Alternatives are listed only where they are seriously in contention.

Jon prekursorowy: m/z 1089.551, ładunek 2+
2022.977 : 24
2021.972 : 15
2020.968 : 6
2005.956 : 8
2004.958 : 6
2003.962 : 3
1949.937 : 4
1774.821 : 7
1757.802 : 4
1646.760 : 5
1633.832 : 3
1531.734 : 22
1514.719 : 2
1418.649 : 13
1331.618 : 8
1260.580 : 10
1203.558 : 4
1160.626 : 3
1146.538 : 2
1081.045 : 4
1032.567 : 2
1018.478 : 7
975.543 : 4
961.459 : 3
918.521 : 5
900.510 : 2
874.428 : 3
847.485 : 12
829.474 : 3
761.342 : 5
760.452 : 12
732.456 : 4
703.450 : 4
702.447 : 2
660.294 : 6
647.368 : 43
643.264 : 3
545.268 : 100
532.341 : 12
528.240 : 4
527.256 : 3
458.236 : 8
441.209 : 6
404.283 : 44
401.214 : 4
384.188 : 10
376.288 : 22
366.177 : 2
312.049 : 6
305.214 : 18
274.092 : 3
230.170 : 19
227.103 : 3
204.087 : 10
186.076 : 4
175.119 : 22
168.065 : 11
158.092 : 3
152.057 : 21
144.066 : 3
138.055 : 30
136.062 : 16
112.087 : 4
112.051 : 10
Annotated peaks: 175.119 y1 +R; 401.214 y3 +PE; 458.236 y4 +G; 545.268 y5 +S; 660.294 y6 +D; 761.342 y7 +T; 874.428 y8 +L; 961.459 y9 +S; 1018.478 y10 +G; 1146.538 y11 +Q; 1203.558 y12 +G; 1260.580 y13 +G; 1331.618 y14 +A; 1418.649 y15 +S; 1531.734 y16 +L; 1646.760 y17 +D; 1774.821 y18 +Q; 404.283 b1 +(+304.21)-V; 532.341 b2 +Q; 647.368 b3 +D; 760.452 b4 +L; 847.485 b5 +S; 918.521 b6 +A; 975.543 b7 +G; 1032.567 b8 +G; 1160.626 b9 +Q; 1633.832 b14; 158.092 y1-NH3; 384.188 y3-NH3; 441.209 y4-NH3; 527.256 y5-H2O; 528.240 y5-NH3; 643.264 y6-NH3; 1514.719 y16-NH3; 1757.802 y18-NH3; 829.474 b5-H2O; 900.510 b6-H2O; 376.288 a1; 732.456 a4; 1081.045 precursor-NH3^2+; 227.103 int PE; 112.087 immonium R-NH3; 305.214 whole tag
Peptide: (+304.21)-VQDLSAGGQGSLTDSGPER
Confidence: secure, 99%
Runners-up: nothing close
Mods: a TMTpro tag on the N-terminus
Molecular formula: C83[13C]7H149N25[15N]2O35
Monoisotopic mass: 2177.0885 Da
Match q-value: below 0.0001
Source protein: Alpha-taxilin (TXLNA, P40222)
Observed mass: 2177.087 Da
Order taken from the database: P17-E18

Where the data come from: The biological material was derived from Homo sapiens. Digestion protease: trypsin. Fragmentation by HCD; spectra measured on Orbitrap Exploris 480.